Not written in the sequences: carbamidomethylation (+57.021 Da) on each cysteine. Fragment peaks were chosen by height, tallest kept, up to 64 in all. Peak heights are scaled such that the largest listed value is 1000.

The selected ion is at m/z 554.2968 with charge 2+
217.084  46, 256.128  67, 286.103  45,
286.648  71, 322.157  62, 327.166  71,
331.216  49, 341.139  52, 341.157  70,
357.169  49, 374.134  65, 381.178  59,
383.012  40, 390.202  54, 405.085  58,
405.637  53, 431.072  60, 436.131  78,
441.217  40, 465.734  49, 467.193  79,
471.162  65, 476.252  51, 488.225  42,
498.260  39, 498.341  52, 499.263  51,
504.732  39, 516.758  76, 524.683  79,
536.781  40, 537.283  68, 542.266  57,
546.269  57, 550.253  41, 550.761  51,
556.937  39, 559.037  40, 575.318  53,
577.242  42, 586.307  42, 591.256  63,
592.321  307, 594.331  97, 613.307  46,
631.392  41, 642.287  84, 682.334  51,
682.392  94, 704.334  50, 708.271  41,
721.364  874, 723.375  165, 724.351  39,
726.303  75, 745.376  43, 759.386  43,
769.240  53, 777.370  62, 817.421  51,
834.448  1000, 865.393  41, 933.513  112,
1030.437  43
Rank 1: SSVLENFVGR
Estimated confidence: 0.99
Modifications: none; Chemical formula: C48H78N14O16; Monoisotopic mass: 1106.5720 Da
Fragment annotation:
* 834.45 = y7+
* 721.36 = y6+
* 592.32 = y5+
* 933.51 = y8+
* 256.13 = b3-H2O+
* 817.42 = y7-NH3+
* 704.33 = y6-NH3+
* 498.26 = b5-H2O+

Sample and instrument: The protease used was trypsin. Instrument used: timsTOF Pro.